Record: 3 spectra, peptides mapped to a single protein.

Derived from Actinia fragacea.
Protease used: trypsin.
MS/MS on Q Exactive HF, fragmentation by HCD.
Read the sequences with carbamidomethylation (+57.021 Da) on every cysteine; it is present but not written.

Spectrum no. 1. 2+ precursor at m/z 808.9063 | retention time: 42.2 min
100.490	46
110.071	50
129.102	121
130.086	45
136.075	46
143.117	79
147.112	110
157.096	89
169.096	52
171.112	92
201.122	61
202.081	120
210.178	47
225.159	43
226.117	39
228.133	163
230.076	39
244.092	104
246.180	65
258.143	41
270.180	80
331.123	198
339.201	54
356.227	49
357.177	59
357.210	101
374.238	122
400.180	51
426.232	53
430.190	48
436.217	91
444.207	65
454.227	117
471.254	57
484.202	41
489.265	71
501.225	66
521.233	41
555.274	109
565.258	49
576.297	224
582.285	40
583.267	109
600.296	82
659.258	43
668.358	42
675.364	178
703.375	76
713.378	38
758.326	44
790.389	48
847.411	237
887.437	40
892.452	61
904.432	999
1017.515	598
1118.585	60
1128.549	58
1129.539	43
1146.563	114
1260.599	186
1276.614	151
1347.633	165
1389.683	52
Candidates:
- VGLSNELGGDVSDQVK (99%)
Peak labels: 147.11 [y1] | 246.18 [y2] | 374.24 [y3] | 489.27 [y4] | 576.30 [y5] | 675.36 [y6] | 790.39 [y7] | 847.41 [y8] | 904.43 [y9] | 1017.52 [y10] | 1146.56 [y11] | 1260.60 [y12] | 1347.63 [y13] | 157.10 [b2] | 270.18 [b3] | 357.21 [b4] | 471.25 [b5] | 600.30 [b6] | 713.38 [b7] | 1128.55 [b12] | 130.09 [y1-NH3] | 356.23 [y3-H2O] | 444.21 [y9-NH3++] | 1129.54 [y11-NH3] | 339.20 [b4-H2O] | 454.23 [b5-NH3] | 582.29 [b6-H2O] | 583.27 [b6-NH3] | 129.10 [a2] | 143.12 [int GL-CO] | 171.11 [int GL] | 201.12 [int LS] | 202.08 [int SN] | 228.13 [int QV] | 230.08 [int GGD] | 244.09 [int NE] | 258.14 [int GLS] | 331.12 [int SNE] | 357.18 [int NEL] | 430.19 [int VSDQ]

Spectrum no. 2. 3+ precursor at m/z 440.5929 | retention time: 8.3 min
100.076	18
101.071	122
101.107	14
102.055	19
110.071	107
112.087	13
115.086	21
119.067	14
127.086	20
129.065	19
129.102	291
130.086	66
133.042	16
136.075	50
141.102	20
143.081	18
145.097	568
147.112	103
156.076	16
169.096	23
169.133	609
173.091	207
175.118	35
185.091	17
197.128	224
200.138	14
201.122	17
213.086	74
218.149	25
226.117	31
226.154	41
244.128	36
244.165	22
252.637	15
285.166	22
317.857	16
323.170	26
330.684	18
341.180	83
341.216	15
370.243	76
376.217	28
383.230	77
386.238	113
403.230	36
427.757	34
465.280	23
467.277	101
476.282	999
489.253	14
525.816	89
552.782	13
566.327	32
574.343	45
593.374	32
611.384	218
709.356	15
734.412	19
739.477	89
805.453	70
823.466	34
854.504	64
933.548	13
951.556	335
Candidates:
- TAPVPDKPKPAAK (99%)
Peak labels: 147.11 [y1] | 218.15 [y2] | 145.10 [y3++] | 386.24 [y4] | 611.38 [y6] | 739.48 [y7] | 370.24 [y7++] | 854.50 [y8] | 427.76 [y8++] | 951.56 [y9] | 476.28 [y9++] | 525.82 [y10++] | 574.34 [y11++] | 383.23 [y11+++] | 173.09 [b2] | 129.10 [y1-H2O] | 130.09 [y1-NH3] | 200.14 [y2-H2O] | 201.12 [y2-NH3] | 933.55 [y9-H2O] | 467.28 [y9-H2O++] | 115.09 [int AA-CO] | 141.10 [int AP-CO] | 143.08 [int AA] | 169.10 [int AP] | 169.13 [int PV-CO] | 185.09 [int PD-CO] | 197.13 [int PV] | 213.09 [int PD] | 226.15 [int KP] | 244.13 [int DK] | 341.18 [int PDK] | 465.28 [int PKPAA] | 566.33 [int PDKPK] | 101.11 [immonium K]

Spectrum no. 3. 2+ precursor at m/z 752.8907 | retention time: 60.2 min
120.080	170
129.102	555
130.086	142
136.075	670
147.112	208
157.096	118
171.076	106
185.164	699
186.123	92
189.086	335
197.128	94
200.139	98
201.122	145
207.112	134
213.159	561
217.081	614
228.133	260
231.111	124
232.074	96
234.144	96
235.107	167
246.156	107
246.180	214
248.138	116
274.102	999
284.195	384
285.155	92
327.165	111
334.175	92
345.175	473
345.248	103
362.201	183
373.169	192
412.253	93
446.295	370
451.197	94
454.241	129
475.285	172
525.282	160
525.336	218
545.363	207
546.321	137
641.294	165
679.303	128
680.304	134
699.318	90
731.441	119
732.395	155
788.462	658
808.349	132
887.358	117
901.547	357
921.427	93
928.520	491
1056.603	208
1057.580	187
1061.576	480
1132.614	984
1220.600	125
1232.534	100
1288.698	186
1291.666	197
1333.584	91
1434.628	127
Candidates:
- SEGVACLGWVTVVK (99%)
Peak labels: 147.11 [y1] | 246.18 [y2] | 345.25 [y3] | 446.30 [y4] | 545.36 [y5] | 731.44 [y6] | 788.46 [y7] | 901.55 [y8] | 1061.58 [y9] | 1132.61 [y10] | 1288.70 [y12] | 217.08 [b2] | 274.10 [b3] | 373.17 [b4] | 129.10 [y1-H2O] | 130.09 [y1-NH3] | 189.09 [a2] | 345.18 [a4] | 157.10 [int GV] | 201.12 [int VT] | 228.13 [int GVA] | 232.07 [int AC]

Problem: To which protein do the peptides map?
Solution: Adenylyl cyclase-associated protein (LOC116292297, A0A6P8HGA7, Actinia tenebrosa).

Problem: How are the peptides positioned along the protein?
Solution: VGLSNELGGDVSDQVK (51-66), SEGVACLGWVTVVK (127-140), TAPVPDKPKPAAK (280-292).

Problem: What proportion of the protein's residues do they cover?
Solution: 43 out of 461 residues (9%).